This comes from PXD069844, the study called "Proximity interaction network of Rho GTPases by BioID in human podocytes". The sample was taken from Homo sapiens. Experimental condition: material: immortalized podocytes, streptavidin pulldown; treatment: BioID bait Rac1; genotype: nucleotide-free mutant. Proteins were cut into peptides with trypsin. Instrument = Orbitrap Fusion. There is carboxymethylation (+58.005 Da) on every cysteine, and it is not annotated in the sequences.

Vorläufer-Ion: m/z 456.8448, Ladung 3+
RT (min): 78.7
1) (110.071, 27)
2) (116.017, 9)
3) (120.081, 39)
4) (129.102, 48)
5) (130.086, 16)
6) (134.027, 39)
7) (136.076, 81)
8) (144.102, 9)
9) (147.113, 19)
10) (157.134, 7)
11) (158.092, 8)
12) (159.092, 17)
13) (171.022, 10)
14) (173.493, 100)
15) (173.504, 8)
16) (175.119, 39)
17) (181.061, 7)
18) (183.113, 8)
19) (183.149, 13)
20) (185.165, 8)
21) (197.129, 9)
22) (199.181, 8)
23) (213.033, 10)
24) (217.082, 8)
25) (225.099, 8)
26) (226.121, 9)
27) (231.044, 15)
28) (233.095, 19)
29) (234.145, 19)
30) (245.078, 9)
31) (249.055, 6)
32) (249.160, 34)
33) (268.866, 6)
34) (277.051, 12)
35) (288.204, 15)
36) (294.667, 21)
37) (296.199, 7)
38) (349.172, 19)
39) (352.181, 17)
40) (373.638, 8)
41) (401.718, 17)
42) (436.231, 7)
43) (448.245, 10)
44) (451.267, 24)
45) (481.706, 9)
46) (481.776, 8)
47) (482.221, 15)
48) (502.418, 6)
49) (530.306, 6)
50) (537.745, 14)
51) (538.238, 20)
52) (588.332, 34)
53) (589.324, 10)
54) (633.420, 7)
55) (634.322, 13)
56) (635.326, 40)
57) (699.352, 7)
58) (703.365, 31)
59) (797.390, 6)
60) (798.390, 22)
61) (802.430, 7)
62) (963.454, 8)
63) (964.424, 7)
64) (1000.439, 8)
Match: CDECVDHYLR, firm
Mods: only the fixed ones | Molecular formula: C55H81N15O22S2 | Monoisotopic mass: 1367.5122 Da | Precursor mass error: +0.3 ppm | Bonds covered: 8 of 9 | Source protein: Rho GTPase-activating protein 5 (ARHGAP5, Q13017) | Protein's organism: Homo sapiens | Residues whose order the peaks leave open: C1-D2
Interpreted peaks:
175.119: y1
288.204: y2
451.267: y3
588.332: y4
294.667: y4++
703.365: y5
352.181: y5++
802.430: y6
401.718: y6++
963.454: y7
482.221: y7++
277.051: b2
158.092: y1-NH3
537.745: y8-H2O++
538.238: y8-NH3++
134.027: a1
249.055: a2
110.071: Imm-H
136.076: Imm-Y